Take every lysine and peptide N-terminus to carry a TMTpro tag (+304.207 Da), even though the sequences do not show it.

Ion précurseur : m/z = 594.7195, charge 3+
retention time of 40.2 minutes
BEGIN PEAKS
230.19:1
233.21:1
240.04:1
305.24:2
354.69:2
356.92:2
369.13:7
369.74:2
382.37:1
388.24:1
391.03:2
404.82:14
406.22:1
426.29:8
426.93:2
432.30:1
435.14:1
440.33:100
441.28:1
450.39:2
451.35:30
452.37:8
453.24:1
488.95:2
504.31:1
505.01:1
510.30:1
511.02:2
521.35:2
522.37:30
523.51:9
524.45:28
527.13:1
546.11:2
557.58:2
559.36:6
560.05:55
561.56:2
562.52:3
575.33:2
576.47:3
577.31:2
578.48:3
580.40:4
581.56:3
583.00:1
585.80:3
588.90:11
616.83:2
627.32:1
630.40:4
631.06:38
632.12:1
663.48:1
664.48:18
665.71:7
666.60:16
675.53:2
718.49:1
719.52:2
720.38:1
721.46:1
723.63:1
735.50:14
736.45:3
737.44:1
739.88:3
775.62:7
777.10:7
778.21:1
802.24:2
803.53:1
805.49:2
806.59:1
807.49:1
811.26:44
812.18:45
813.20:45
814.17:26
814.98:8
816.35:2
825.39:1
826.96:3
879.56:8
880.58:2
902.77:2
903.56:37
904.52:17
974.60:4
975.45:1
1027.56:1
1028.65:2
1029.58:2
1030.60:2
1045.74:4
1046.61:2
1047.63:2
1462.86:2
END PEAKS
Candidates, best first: {"KAAPAAAAAK": "secure"}
Modified residues: only the fixed ones
Chemical formula: C62[13C]21H143N15[15N]6O20
Mass error: +1.2 ppm
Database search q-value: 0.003
From protein: Large ribosomal subunit protein eL22 (RpL22, P50887)
Precursor neutral mass: 1781.137 Da
Assignments: b2²⁺ = 404.82, b3²⁺ = 440.33, y1 = 451.35, y2 = 522.37, b5²⁺ = 524.45, b6²⁺ = 560.05, y3-NH3 = 576.47, y3-NH3 isotope = 577.31, precursor-H2O³⁺ = 588.90, b8²⁺ = 631.06, y4 = 664.48, b9²⁺ = 666.60, y5 = 735.50, y5 isotope = 736.45, b3 = 879.56, b3 isotope = 880.58, y7 = 903.56, y7 isotope = 904.52, y8 = 974.60, y8 isotope = 975.45, y9 = 1045.74, y9 isotope = 1046.61

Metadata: Biological source: Drosophila melanogaster. Conditions of this sample: material: larval brain; extract: streptavidin pull-down of biotinylated proteins. The proteins had been digested by trypsin. Acquisition: CID on Orbitrap Fusion Lumos. Low-resolution MS/MS; allow 0.5 m/z on fragment masses.